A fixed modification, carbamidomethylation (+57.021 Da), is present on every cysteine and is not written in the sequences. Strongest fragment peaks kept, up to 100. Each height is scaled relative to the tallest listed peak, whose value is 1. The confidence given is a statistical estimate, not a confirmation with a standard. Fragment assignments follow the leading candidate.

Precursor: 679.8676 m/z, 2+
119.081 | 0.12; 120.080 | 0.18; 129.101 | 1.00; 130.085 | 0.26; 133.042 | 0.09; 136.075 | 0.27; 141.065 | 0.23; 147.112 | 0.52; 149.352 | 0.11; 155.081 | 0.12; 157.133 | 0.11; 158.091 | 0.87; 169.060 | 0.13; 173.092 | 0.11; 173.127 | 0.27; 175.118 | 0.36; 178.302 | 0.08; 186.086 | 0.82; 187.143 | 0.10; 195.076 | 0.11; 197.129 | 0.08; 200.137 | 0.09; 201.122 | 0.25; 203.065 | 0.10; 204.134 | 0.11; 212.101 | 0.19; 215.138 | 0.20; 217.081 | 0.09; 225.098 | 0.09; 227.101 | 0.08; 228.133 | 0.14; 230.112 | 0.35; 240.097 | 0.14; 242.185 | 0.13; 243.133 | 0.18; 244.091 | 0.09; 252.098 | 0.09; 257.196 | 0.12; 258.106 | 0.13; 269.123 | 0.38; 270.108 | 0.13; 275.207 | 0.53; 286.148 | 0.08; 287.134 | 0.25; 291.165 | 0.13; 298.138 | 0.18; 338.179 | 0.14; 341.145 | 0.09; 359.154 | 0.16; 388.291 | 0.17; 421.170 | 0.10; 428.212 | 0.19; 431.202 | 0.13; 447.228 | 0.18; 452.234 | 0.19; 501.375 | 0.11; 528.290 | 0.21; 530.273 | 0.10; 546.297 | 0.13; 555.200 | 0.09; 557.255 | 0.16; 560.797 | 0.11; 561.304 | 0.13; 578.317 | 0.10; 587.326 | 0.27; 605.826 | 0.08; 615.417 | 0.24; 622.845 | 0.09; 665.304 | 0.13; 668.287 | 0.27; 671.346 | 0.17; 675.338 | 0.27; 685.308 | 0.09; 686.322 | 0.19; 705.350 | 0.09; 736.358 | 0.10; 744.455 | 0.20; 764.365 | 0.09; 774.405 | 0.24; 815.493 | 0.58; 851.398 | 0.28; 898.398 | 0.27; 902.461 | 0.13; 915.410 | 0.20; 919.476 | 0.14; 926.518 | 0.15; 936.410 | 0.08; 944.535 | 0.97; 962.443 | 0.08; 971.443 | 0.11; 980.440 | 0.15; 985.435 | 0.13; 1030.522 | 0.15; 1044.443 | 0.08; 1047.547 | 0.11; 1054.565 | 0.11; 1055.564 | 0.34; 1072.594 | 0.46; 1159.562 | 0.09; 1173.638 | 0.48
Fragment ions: 147.112: y1 +K | 275.207: y2 +K | 388.291: y3 +I | 501.375: y4 +L | 615.417: y5 +N | 744.455: y6 +E | 815.493: y7 +A | 944.535: y8 +E | 1072.594: y9 +Q | 1173.638: y10 +T | 587.326: y10(2+) | 622.845: y11(2+) +A | 186.086: b2 +NA | 287.134: b3 +T | 971.443: b9 | 129.101: y1-H2O | 130.085: y1-NH3 | 257.196: y2-H2O | 926.518: y8-H2O | 1055.564: y9-NH3 | 528.290: y9-NH3(2+) | 578.317: y10-H2O(2+) | 169.060: b2-NH3 | 269.123: b3-H2O | 270.108: b3-NH3 | 158.091: a2 | 671.346: prec-NH3(2+) | 155.081: int AT-H2O | 173.092: int AT | 200.137: int NL-CO | 212.101: int TQ-H2O | 228.133: int NL | 230.112: int TQ | 240.097: int QE-H2O | 242.185: int IK | 244.091: int EN | 258.106: int QE | 341.145: int TQE-H2O | 359.154: int TQE | 428.212: int AENL
Shortlist:
#1 NATQEAENLIKK [near certain, 99%]
Elemental formula: C57H99N17O21
Mass error: +0.4 ppm
Matched intensity: 57%
Bond coverage: 11 of 11
Order taken from the database: none

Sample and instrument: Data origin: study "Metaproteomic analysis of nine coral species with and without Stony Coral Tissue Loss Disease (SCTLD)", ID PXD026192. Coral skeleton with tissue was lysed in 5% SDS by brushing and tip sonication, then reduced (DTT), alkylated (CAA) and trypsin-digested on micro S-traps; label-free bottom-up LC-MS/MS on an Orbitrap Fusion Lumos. Recorded for this sample: organism: Meandrina meandrites; material: coral nubbin (tissue with skeleton). Proteins were cut into peptides with trypsin. Spectra from Orbitrap Fusion Lumos.